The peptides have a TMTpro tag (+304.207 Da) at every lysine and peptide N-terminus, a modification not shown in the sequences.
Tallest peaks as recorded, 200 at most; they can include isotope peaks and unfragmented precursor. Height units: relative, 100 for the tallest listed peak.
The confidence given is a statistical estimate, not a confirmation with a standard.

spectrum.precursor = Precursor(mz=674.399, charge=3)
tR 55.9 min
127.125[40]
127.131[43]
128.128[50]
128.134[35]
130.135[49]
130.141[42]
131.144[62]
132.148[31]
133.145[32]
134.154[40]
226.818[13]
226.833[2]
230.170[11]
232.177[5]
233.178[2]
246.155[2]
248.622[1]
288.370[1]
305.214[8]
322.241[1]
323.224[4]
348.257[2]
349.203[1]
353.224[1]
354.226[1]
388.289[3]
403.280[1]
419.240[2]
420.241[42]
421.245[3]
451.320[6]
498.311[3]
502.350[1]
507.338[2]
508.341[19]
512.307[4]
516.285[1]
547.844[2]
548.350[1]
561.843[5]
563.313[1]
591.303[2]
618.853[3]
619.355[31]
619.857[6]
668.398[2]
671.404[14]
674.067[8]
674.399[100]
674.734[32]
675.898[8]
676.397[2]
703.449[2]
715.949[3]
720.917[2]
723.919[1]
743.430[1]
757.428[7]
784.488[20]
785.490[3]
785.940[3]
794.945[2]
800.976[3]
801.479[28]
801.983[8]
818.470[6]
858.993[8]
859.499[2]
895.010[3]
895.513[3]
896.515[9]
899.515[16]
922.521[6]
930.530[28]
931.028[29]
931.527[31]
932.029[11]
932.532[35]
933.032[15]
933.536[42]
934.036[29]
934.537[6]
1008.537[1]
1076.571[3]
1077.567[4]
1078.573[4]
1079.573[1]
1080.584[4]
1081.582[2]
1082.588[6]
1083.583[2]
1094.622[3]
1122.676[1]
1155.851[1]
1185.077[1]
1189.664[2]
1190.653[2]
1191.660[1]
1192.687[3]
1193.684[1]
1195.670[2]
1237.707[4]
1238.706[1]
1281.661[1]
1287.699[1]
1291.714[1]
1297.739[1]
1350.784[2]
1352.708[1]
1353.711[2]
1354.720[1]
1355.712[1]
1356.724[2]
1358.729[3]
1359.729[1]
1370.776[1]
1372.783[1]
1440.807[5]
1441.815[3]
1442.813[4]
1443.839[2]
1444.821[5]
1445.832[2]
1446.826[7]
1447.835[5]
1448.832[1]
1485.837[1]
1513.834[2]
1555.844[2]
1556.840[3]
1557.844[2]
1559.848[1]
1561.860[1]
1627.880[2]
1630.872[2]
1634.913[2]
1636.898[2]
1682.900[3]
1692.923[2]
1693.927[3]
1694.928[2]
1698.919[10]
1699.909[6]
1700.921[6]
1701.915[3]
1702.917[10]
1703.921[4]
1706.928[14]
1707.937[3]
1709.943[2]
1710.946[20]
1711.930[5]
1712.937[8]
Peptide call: DGNKVDLYGK
Match probability: 0.99
Mods: only the fixed ones
Formula: C72[13C]21H152N16[15N]6O26
Theoretical neutral mass: 2020.1775 Da
Intensity explained: 58%
Bonds covered: 8 of 9
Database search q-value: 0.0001
Precursor neutral mass: 2020.175 Da
Peak identities:
m/z 127.13: tag reporter
m/z 127.13: tag reporter
m/z 128.13: tag reporter
m/z 128.13: tag reporter
m/z 130.14: tag reporter
m/z 130.14: tag reporter
m/z 131.14: tag reporter
m/z 132.15: tag reporter
m/z 133.15: tag reporter
m/z 134.15: tag reporter
m/z 305.21: intact tag
m/z 420.24: b1
m/z 421.25: b1 13C
m/z 451.32: y1
m/z 508.34: y2
m/z 512.31: b4++
m/z 561.84: b5++
m/z 563.31: a3
m/z 591.30: b3
m/z 619.36: b6++
m/z 619.86: b6++ 13C
m/z 668.40: prec-H2O+++
m/z 671.40: y3
m/z 674.40: prec+++
m/z 674.73: prec+++ 13C
m/z 715.95: y7++
m/z 757.43: b8++
m/z 784.49: y4
m/z 785.49: y4 13C
m/z 785.94: b9++
m/z 801.48: y9++
m/z 801.98: y9++ 13C
m/z 899.52: y5
m/z 1122.68: b5
m/z 1237.71: b6
m/z 1238.71: b6 13C
m/z 1350.78: b7

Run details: The digest was prepared with trypsin. Instrument: Orbitrap Fusion Lumos.